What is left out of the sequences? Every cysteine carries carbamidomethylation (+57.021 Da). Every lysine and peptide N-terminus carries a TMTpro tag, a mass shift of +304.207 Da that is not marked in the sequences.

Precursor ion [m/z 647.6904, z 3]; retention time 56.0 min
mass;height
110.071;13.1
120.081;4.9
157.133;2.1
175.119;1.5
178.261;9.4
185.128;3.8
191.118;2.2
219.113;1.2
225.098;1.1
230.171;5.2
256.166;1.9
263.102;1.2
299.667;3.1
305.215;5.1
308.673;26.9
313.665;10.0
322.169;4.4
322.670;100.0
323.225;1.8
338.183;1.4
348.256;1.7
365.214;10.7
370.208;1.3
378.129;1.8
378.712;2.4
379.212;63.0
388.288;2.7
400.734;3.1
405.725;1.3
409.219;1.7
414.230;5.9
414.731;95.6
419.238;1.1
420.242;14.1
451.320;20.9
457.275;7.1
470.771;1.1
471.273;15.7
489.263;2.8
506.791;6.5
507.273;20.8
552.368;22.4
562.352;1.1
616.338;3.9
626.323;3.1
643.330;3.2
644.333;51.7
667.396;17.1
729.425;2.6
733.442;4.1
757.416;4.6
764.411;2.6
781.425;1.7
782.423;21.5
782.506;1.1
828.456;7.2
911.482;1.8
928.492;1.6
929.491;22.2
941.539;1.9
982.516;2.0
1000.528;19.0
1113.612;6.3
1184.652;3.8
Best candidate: N(deam)SHIAIAFDDTK
Assignment confidence: 0.99
Other candidates: n/a
Monoisotopic mass: 1940.0500 Da
Precursor mass error: -0.3 ppm
Protein: Laminin subunit alpha-2 (Lama2, Q60675)
Taxon: Mus musculus
Residues the ladder does not order: none
Peaks accounted for:
* 451.320 = y1
* 552.368 = y2
* 667.396 = y3
* 782.423 = y4
* 929.491 = y5
* 1000.528 = y6
* 1113.612 = y7
* 1184.652 = y8
* 420.242 = b1
* 507.273 = b2
* 644.333 = b3
* 322.670 = b3^2
* 757.416 = b4
* 379.212 = b4^2
* 828.456 = b5
* 414.731 = b5^2
* 941.539 = b6
* 471.273 = b6^2
* 506.791 = b7^2
* 764.411 = y4-H2O
* 911.482 = y5-H2O
* 982.516 = y6-H2O
* 489.263 = b2-H2O
* 626.323 = b3-H2O
* 313.665 = b3-H2O^2
* 370.208 = b4-H2O^2
* 405.725 = b5-H2O^2
* 616.338 = a3
* 729.425 = a4
* 157.133 = internal-IA-CO
* 185.128 = internal-IA
* 191.118 = internal-AF-CO
* 219.113 = internal-AF
* 225.098 = internal-SH
* 256.166 = internal-AIA
* 263.102 = internal-FD
* 338.183 = internal-SHI
* 378.129 = internal-FDD
* 409.219 = internal-SHIA
* 110.071 = imm. H
* 120.081 = imm. F
* 305.215 = whole tag

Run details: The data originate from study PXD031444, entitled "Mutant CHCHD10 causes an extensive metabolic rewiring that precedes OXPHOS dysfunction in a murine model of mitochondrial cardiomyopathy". Sample species: Mus musculus. The peptides come from proteins digested with trypsin. Acquisition: HCD on Orbitrap Fusion Lumos.